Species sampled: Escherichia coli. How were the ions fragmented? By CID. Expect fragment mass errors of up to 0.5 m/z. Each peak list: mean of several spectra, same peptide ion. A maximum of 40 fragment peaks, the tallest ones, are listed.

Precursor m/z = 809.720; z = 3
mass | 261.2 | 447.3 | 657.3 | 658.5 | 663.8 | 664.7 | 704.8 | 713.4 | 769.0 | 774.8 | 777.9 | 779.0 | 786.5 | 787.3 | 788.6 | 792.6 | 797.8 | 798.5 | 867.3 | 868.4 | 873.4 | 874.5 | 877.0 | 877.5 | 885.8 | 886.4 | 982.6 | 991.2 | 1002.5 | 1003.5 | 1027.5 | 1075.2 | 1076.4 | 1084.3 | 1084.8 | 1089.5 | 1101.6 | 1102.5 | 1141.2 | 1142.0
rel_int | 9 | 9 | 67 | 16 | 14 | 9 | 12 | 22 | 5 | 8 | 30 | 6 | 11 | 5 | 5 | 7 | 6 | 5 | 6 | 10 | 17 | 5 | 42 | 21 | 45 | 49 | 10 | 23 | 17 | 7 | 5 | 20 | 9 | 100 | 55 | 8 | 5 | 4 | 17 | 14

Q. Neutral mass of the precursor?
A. It comes to 2426.138 Da, via (m/z − 1.00728) × 3.

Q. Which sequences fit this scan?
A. HIPGADYIDTNEVESEPLWNK (0.99)

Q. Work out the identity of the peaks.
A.
261.2	y2
447.3	y3
657.3	y5
786.5	y6
873.4	y7
1002.5	y8
1101.6	y9
1089.5	y19^2
982.6	b9
663.8	b12^2
713.4	b13^2
777.9	b14^2
885.8	b16^2
991.2	b18^2
1084.3	b19^2
1141.2	b20^2
769.0	b14-H2O^2
877.0	b16-H2O^2
1075.2	b19-H2O^2
874.5	y7 M+1
1003.5	y8 M+1
1102.5	y9 M+1

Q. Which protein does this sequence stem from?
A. Thiosulfate sulfurtransferase YnjE (ynjE, P78067), residues 185 to 205.

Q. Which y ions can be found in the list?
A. y2, y3, y5, y6, y7, y8, y9 and y19.

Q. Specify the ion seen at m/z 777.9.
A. What appears at m/z 777.9 is b14^2, namely the first 14 residues (HIPGADYIDTNEVE), charge 2+.